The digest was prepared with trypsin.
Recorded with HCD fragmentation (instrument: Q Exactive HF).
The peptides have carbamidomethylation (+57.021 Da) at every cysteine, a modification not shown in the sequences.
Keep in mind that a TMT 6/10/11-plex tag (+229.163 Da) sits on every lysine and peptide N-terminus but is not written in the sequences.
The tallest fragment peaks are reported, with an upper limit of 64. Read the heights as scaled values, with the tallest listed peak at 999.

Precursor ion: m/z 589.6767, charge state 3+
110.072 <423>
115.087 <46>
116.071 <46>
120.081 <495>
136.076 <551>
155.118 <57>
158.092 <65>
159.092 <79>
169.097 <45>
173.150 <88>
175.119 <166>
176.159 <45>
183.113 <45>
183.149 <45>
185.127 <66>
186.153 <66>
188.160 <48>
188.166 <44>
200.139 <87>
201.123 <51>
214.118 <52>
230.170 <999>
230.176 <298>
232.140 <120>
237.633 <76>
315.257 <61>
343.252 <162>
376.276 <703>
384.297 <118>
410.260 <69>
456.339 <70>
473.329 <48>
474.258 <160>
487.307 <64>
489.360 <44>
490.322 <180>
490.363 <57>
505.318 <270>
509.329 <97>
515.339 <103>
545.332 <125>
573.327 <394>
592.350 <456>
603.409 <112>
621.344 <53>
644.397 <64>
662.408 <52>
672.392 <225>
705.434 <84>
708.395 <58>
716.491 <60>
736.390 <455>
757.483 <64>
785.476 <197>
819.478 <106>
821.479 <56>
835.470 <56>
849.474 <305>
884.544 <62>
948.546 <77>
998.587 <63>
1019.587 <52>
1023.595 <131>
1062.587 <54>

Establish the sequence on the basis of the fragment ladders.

Precursor record: m/z 589.6767 | charge 3+ | neutral mass 1766.008 Da.

Stepping through the y ions from the C-terminus, beginning from water plus a proton (19.018):
y1 376.276: +357.258 = K(+229.16)
y2 505.318: +129.042 = E
y3 592.350: +87.032 = S
y4 705.434: +113.084 = L/I
y5 819.478: +114.044 = N
Gap between the last y ion and the whole peptide (MH+): 947.54 = a stretch that the mass alone does not identify

b ladder from the N-terminus, baseline proton = 1.007:
b2 474.258: +473.251 = possibly D + E, or M(+15.99) + P, after taking off the terminal +229.16 (order not shown)
b3 573.327: +99.069 = V
b4 736.390: +163.063 = Y
b5 849.474: +113.084 = L/I
b6 948.546: +99.072 = V
b7 1062.587: +114.041 = N

Partial sequence: [473.251]VYLVNLSEK. Any L could be I.

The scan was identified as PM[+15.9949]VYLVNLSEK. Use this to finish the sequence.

- [+229.1629]-PM[+15.9949]: calculated 473.251, observed 473.251
The peptide's calculated mass is 1766.005 Da.

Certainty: near certain
Labelled peaks:
ion	m/z
immonium Y	136.076
tag ion	230.170
y1	376.276
b2-CH4SO	410.260
b2	474.258
y2-H2O	487.307
y2	505.318
b3-CH4SO	509.329
a3	545.332
b3	573.327
y3	592.350
b4-CH4SO	672.392
y4	705.434
a4	708.395
b4	736.390
b5-CH4SO	785.476
y5	819.478
a5	821.479
b5	849.474
b6-CH4SO	884.544
b6	948.546
b7-CH4SO	998.587
b7	1062.587